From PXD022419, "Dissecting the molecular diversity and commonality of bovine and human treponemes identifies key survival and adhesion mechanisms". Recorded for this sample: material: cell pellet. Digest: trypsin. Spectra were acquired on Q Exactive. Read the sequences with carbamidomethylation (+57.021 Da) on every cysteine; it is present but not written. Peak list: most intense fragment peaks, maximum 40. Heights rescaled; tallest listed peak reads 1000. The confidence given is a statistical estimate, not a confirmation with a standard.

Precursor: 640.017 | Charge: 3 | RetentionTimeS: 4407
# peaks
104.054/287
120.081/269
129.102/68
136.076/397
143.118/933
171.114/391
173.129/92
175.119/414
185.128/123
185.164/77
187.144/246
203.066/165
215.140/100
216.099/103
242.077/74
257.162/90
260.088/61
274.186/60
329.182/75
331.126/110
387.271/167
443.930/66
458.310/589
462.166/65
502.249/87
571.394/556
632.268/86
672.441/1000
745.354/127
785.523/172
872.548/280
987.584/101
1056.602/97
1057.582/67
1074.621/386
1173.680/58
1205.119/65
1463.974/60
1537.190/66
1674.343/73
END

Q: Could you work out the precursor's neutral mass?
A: By the relation M = (m/z − 1.00728) × 3, M is 1917.029 Da.

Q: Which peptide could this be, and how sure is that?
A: AVMDSGALVSDSLTIALVR
Conf.: 0.99

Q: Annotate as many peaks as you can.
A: {"y1": 175.119, "y2": 274.186, "y3": 387.271, "y4": 458.310, "y5": 571.394, "y6": 672.441, "y7": 785.523, "y8": 872.548, "y9": 987.584, "y10": 1074.621, "y11": 1173.680, "b2": 171.114, "b7": 632.268, "b8": 745.354, "y2-NH3": 257.162, "y10-H2O": 1056.602, "y10-NH3": 1057.582, "a2": 143.118, "AL internal": 185.128, "LT-CO internal": 187.144, "DS internal": 203.066, "LT internal": 215.140, "SGA internal": 216.099, "DSG-H2O internal": 242.077, "DSG internal": 260.088, "SGAL internal": 329.182, "DSGA internal": 331.126, "immonium M": 104.054}